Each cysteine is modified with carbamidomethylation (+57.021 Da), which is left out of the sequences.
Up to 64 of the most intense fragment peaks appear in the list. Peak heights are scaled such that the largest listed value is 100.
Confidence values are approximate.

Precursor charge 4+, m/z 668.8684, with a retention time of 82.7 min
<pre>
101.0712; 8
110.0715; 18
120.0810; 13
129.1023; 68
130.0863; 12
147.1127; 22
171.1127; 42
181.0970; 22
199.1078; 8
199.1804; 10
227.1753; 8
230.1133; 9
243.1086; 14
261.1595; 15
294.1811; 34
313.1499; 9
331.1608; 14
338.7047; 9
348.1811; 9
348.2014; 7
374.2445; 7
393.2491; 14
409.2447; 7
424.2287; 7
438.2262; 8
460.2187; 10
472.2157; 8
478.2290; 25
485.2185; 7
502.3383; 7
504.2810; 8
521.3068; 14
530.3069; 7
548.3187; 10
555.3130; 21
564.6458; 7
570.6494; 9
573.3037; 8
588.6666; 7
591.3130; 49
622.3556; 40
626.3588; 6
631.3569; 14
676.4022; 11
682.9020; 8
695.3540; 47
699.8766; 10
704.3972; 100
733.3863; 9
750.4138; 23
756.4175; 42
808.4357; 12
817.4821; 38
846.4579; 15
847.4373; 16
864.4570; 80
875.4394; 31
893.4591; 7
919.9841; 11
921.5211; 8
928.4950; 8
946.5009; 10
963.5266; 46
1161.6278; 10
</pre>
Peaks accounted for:
b6: 704.3972
y7: 864.4570
y1-H2O: 129.1023
b5: 591.3130
PLHSLM[Oxidation] internal: 695.3540
y8: 963.5266
PT-CO internal: 171.1127
b13++: 756.4175
y5: 622.3556
b7: 817.4821
y2: 294.1811
b4: 478.2290
y6: 750.4138
y1: 147.1127
PT-H2O internal: 181.0970
immonium H: 110.0715
y7-NH3: 847.4373
y4++: 261.1595
y3: 393.2491
y4: 521.3068
NQ internal: 243.1086
b3: 331.1608
immonium F: 120.0810
y1-NH3: 130.0863
a6: 676.4022
y16-NH3++: 919.9841
LI-CO internal: 199.1804
y8-NH3: 946.5009
b4-H2O: 460.2187
y10: 1161.6278
PLHSL internal: 548.3187
y6-NH3: 733.3863
b3-H2O: 313.1499
b15+++: 570.6494
QT internal: 230.1133
PT internal: 199.1078
NQTQ internal: 472.2157
y16++: 928.4950
b12++: 682.9020
immonium Q: 101.0712
y4-NH3: 504.2810
b5-H2O: 573.3037
LI internal: 227.1753
FLI internal: 374.2445
KFLI internal: 502.3383
PLH internal: 348.2014
HSLM[Oxidation] internal: 485.2185
b7++: 409.2447
b11++: 626.3588
Likeliest peptide: SDKFLIIPLHSLM[Oxidation]PTVNQTQVFK
Reliability: 99%
Other possibilities: none found
Modifications: oxidation on M13 | Formula: C123H198N30O34S | Calculated mass: 2671.4407 Da | Mass error: +1.4 ppm | Matched intensity: 86% | Bond coverage: 16 of 22 | Neutral mass: 2671.444 Da | Residues whose order the peaks leave open: S1-K3, P8-S11, P14-T15

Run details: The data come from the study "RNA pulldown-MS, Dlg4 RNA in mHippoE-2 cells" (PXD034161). Sample source (organism): Mus musculus. Digest: trypsin. Mass spectrometer: Q Exactive HF.